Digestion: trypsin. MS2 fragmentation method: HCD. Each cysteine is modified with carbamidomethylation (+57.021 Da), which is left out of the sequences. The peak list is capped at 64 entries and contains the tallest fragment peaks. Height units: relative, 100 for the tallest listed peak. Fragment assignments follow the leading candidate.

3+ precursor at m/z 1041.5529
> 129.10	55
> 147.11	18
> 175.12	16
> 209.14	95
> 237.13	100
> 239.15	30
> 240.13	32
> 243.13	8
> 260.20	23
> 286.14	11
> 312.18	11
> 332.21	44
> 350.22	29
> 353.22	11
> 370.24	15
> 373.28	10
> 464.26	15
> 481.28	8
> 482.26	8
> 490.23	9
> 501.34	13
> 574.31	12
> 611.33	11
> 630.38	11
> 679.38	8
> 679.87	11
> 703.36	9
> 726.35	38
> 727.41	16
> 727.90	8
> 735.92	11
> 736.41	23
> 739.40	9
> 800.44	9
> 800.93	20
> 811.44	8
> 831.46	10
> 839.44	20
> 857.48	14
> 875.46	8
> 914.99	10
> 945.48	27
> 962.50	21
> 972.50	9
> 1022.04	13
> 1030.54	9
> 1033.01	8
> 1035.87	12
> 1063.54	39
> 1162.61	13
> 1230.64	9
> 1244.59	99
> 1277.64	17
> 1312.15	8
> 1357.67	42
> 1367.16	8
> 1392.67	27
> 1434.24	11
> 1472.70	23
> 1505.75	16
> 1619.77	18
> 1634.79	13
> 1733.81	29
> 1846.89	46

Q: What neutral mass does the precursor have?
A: A neutral mass of 3121.637 Da follows from (m/z − 1.00728) × 3.

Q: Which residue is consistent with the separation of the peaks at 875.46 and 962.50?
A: Subtraction gives 87.04, which matches the residue mass of serine (S) (87.03).

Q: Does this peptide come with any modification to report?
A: No modifications to list.

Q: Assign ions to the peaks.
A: 147.11 = y1; 260.20 = y2; 373.28 = y3; 501.34 = y4; 630.38 = y5; 875.46 = y7; 962.50 = y8; 1063.54 = y9; 1162.61 = y10; 1277.64 = y11; 1392.67 = y12; 1505.75 = y13; 1634.79 = y14; 370.24 = b3; 129.10 = y1-H2O; 945.48 = y8-NH3; 239.15 = b2-H2O; 240.13 = b2-NH3; 353.22 = b3-NH3; 481.28 = b4-H2O; 482.26 = b4-NH3; 739.40 = b6-NH3; 1230.64 = b10-NH3; 679.38 = b11-H2O++; 679.87 = b11-NH3++; 735.92 = b12-H2O++; 736.41 = b12-NH3++; 800.44 = b13-H2O++; 800.93 = b13-NH3++; 857.48 = b14-NH3++; 914.99 = b15-NH3++; 972.50 = b16-NH3++; 1022.04 = b17-NH3++; 1367.16 = b23-NH3++; 1035.87 = precursor-NH3+++

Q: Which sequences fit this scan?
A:
#1 QKLEKEKSEFKLELDDVTSNMEQIIK - confident, 99%

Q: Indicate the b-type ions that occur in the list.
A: b3.